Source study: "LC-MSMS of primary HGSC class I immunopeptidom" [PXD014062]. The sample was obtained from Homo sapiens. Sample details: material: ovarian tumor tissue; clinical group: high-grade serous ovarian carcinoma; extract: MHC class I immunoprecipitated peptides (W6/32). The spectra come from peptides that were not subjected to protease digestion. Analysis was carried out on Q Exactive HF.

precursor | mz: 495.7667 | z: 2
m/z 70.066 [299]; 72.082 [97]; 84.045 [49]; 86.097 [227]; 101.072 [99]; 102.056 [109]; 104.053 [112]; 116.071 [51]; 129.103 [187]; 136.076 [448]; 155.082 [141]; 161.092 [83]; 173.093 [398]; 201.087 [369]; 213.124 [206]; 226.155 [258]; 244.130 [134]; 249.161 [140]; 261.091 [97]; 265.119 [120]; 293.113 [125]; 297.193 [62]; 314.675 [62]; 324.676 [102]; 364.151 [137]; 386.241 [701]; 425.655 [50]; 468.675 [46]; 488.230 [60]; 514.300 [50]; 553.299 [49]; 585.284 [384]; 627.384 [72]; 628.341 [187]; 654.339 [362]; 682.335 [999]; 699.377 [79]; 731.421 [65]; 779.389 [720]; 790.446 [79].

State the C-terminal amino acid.
A = alanine.

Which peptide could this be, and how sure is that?
AEYLQPKAA [0.99]

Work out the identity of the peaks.
y2 161.092, y4 386.241, y5 514.300, y6 627.384, y7 790.446, b2 201.087, b3 364.151, a2 173.093, internal PKA 297.193, Imm-P 70.066, Imm-E-H2O 84.045, Imm-L/I 86.097, Imm-Q 101.072, Imm-E 102.056, Imm-Y 136.076